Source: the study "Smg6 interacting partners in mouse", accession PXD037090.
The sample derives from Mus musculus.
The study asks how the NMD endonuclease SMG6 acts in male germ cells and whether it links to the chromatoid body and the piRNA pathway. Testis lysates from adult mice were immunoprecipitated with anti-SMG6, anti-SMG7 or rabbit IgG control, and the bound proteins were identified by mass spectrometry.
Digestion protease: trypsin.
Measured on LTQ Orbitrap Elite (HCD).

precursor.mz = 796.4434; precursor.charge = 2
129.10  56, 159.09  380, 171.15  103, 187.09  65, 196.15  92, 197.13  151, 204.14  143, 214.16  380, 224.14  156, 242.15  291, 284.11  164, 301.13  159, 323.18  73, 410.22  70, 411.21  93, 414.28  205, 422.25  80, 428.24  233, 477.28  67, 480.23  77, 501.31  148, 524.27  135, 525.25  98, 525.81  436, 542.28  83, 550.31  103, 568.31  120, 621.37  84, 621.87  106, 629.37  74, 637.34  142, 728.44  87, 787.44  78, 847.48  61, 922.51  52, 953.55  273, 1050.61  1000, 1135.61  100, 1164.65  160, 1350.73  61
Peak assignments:
* 204.14 = y2 +GK
* 414.28 = y4 +PL
* 501.31 = y5 +S
* 629.37 = y6 +Q
* 728.44 = y7 +V
* 953.55 = y9 +PQ
* 477.28 = y9++
* 1050.61 = y10 +P
* 525.81 = y10++
* 1164.65 = y11 +N
* 1350.73 = y12 +W
* 242.15 = b2 +QL
* 428.24 = b3 +W
* 542.28 = b4 +N
* 129.10 = y1-H2O
* 224.14 = b2-H2O
* 410.22 = b3-H2O
* 411.21 = b3-NH3
* 524.27 = b4-H2O
* 525.25 = b4-NH3
* 214.16 = a2
* 787.44 = precursor-H2O++
* 301.13 = int(WN)
* 323.18 = int(PPQ)
* 422.25 = int(PPQV)
* 550.31 = int(PPQVQ)
* 637.34 = int(PPQVQS)
* 159.09 = imm. W
Best candidate: QLWNPPQVQSPLGK
Probability: 0.90
Also possible: none
Calculated mass: 1590.8518 Da
Matched intensity: 82%
Cleavages seen: 9 of 13
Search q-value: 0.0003
Measured neutral mass: 1590.872 Da